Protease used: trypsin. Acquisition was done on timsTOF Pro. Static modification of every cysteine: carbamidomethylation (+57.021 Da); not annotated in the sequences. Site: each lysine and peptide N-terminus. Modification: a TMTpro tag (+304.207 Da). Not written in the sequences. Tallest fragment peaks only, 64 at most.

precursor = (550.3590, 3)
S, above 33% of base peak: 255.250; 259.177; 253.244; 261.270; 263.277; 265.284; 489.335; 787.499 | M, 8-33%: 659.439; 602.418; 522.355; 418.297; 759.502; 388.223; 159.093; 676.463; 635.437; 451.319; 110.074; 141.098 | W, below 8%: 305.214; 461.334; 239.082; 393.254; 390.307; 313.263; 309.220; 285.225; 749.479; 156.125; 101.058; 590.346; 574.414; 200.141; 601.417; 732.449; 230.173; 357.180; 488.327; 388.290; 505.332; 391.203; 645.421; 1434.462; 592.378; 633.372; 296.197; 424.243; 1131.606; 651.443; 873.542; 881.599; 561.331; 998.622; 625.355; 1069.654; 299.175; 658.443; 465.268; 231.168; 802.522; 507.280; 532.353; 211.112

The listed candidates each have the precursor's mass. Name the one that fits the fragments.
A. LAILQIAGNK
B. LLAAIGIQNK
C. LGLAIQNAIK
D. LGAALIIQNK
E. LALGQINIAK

LALGQINIAK, candidate E.

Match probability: 0.99
Identified fragments:
whole tag	305.214
b1	418.297
y1	451.319
b2	489.335
y2-NH3	505.332
y2	522.355
b3	602.418
y3	635.437
b4	659.439
y4-NH3	732.449
y4	749.479
a5	759.502
b5	787.499